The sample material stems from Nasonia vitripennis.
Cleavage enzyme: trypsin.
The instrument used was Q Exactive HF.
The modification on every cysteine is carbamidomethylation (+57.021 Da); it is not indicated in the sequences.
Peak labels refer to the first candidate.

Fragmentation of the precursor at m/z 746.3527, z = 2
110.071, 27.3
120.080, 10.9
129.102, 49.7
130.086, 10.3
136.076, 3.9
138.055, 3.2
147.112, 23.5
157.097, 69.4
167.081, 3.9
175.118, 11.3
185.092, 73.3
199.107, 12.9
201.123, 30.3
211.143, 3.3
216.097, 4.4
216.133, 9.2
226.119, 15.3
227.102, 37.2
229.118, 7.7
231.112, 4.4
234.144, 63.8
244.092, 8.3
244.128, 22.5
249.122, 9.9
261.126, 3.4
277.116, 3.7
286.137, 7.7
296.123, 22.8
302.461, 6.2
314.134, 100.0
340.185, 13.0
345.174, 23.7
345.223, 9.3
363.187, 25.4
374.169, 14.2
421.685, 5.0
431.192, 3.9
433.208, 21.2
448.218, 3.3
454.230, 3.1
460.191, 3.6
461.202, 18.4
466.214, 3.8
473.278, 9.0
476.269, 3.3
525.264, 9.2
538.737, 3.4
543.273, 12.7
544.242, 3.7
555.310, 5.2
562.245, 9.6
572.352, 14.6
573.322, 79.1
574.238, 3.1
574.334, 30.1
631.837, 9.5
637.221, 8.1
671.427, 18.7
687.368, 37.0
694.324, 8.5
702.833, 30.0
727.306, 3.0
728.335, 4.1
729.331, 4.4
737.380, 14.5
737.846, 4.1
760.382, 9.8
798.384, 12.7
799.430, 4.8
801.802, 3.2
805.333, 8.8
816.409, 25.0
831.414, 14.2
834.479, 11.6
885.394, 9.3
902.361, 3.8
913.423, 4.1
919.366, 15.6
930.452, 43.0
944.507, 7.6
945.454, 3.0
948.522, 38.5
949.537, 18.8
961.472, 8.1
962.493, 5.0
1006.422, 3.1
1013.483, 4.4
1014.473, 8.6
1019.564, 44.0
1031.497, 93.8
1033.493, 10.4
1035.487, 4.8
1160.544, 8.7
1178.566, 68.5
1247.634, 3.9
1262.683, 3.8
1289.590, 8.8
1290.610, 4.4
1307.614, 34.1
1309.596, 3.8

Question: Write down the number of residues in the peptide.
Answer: 13 residues.

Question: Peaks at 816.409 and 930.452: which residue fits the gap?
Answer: Subtraction gives 114.043, which matches the residue mass of asparagine (N) (114.043).

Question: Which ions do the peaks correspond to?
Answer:
- F immonium, 120.080
- y1-18, 129.102
- y1-17, 130.086
- y1, 147.112
- a2, 157.097
- b2-18, 167.081
- b2, 185.092
- int. PE-28, 199.107
- int. PL, 211.143
- int. TN, 216.097
- y2-18, 216.133
- int. PE, 227.102
- int. FT-18, 231.112
- y2, 234.144
- int. NE, 244.092
- int. FT, 249.122
- int. EF, 277.116
- a3, 286.137
- b3-18, 296.123
- b3, 314.134
- int. PLE, 340.185
- y3-18, 345.174
- y3, 363.187
- int. PEF, 374.169
- a4, 433.208
- int. ENPL, 454.230
- b4, 461.202
- y4, 476.269
- b5-18, 544.242
- y5-18, 555.310
- b5, 562.245
- y5, 573.322
- y6, 687.368
- y12-17^2, 694.324
- y12^2, 702.833
- b7, 805.333
- y7, 816.409
- y8-17, 913.423
- y8, 930.452
- y9-18, 1013.483
- y9-17, 1014.473
- y9, 1031.497
- y10-18, 1160.544
- y10, 1178.566
- y11-18, 1289.590
- y11, 1307.614

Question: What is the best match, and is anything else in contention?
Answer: SPEFTNENPLESK
Estimated confidence: near certain, 99%
Further peaks fit a co-eluting peptide: DIDKANYVVQGLR, charge 2, m/z 745.90; its peaks: y1 175.118, b2 229.118, y3 345.223, y4 473.278, b5 543.273, y5 572.352, y7 834.479, y8 948.522, y9 1019.564, y11 1262.683